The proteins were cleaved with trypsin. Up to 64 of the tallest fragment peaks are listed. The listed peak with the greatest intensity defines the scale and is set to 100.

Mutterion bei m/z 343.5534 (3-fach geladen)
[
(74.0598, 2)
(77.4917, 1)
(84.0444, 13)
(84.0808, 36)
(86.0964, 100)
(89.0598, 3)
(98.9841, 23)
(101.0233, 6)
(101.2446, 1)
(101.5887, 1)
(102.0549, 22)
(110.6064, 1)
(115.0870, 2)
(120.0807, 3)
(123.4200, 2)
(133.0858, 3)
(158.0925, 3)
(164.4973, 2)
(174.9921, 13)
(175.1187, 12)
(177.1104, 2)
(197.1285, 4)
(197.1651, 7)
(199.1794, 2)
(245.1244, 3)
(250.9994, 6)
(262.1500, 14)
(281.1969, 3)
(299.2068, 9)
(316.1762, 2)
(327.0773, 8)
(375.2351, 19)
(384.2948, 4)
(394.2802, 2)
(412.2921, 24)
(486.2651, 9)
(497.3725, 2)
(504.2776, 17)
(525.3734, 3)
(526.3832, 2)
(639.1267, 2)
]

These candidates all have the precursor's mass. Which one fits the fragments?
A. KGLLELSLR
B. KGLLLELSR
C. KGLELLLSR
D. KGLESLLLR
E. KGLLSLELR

Best fit: B
Ion matches (b and y): 4 for A, 7 for B, 4 for C, 2 for D and 3 for E.

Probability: 0.99
Annotated peaks: 175.1187 [y1]; 262.1500 [y2]; 375.2351 [y3]; 504.2776 [y4]; 299.2068 [b3]; 412.2921 [b4]; 525.3734 [b5]; 158.0925 [y1-NH3]; 245.1244 [y2-NH3]; 486.2651 [y4-H2O]; 281.1969 [b3-H2O]; 394.2802 [b4-H2O]; 384.2948 [a4]; 84.0444 [imm. E-H2O]; 84.0808 [imm. K-NH3]; 86.0964 [imm. L/I]; 102.0549 [imm. E]